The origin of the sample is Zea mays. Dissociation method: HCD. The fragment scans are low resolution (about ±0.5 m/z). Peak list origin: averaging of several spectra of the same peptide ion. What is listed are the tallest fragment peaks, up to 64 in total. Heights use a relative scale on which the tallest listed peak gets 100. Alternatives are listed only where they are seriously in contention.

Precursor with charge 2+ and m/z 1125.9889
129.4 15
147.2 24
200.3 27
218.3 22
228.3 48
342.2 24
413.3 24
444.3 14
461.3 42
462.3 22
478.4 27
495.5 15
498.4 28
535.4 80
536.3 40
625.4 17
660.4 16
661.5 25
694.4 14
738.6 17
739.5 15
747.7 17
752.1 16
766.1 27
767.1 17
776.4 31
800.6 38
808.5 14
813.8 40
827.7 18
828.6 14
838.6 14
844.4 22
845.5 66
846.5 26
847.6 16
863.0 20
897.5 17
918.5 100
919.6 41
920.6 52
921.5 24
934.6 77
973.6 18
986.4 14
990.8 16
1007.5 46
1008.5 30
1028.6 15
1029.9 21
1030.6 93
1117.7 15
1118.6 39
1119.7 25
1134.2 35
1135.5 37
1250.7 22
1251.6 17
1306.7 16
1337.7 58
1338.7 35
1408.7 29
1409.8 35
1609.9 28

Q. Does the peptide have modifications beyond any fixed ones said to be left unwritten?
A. No modifications to list.

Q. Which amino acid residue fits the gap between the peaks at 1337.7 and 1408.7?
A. Peak-to-peak difference 71.0; matches alanine (A), residue mass 71.0.

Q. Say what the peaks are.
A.
147.2 y1
218.3 y2
461.3 y4
661.5 y6
776.4 y7
920.6 y9
1007.5 y10
1135.5 y11
1250.7 y12
1337.7 y13
1408.7 y14
1609.9 y16
863.0 y17++
228.3 b2
342.2 b3
413.3 b4
444.3 y4-NH3
845.5 y8-H2O
660.4 y13-H2O++
625.4 b6-NH3
897.5 b9-NH3
973.6 a10
200.3 a2 or y2-H2O
921.5 y9 isotope
1008.5 y10 isotope
1251.6 y12 isotope
1338.7 y13 isotope

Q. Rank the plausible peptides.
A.
#1 NLNANDSNASDQSGSDTVNEAK - 0.99

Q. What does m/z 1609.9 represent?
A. The ion y16 gives the peak at m/z 1609.9; it corresponds to the last 16 residues (SNASDQSGSDTVNEAK), charge 1+.